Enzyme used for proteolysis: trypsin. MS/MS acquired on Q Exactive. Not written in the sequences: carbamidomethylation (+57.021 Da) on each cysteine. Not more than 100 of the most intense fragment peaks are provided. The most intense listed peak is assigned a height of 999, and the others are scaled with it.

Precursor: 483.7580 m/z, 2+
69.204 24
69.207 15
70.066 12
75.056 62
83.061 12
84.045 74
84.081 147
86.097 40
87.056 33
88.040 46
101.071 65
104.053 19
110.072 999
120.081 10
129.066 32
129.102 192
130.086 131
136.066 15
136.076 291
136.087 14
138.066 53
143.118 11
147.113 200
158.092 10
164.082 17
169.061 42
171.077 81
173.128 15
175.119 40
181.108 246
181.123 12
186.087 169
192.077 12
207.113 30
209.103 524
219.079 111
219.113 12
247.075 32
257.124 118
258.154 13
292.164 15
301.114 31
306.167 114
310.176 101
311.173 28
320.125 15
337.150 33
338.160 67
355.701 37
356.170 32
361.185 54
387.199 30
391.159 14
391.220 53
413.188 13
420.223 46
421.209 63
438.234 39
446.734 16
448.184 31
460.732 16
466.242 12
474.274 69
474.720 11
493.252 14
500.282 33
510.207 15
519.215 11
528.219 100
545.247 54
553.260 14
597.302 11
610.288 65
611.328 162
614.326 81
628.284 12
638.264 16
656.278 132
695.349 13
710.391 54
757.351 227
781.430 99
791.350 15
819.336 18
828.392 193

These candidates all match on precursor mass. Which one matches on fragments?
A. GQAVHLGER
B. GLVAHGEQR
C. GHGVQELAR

A, GQAVHLGER. Matching b and y ions: 12 for A, 1 for B and 2 for C.

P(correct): 0.99
Marked peaks:
* 110.072 = immonium H
* 186.087 = b2
* 611.328 = y5
* 257.124 = b3
* 306.167 = y5++
* 781.430 = y7
* 84.045 = immonium E-H2O
* 474.274 = y4
* 101.071 = immonium Q
* 710.391 = y6
* 361.185 = y3
* 391.220 = y7++
* 169.061 = b2-NH3
* 175.119 = y1
* 86.097 = immonium L/I
* 355.701 = y6++
* 446.734 = y8-NH3++
* 493.252 = b5
* 158.092 = a2
Likely interfering peptide: HAFGDQYK [z=2] - y1 147.113, b2 209.103, y2 310.176, b3 356.170, y3 438.234, b5 528.219, y4 553.260, b6 656.278, y6 757.351, y7 828.392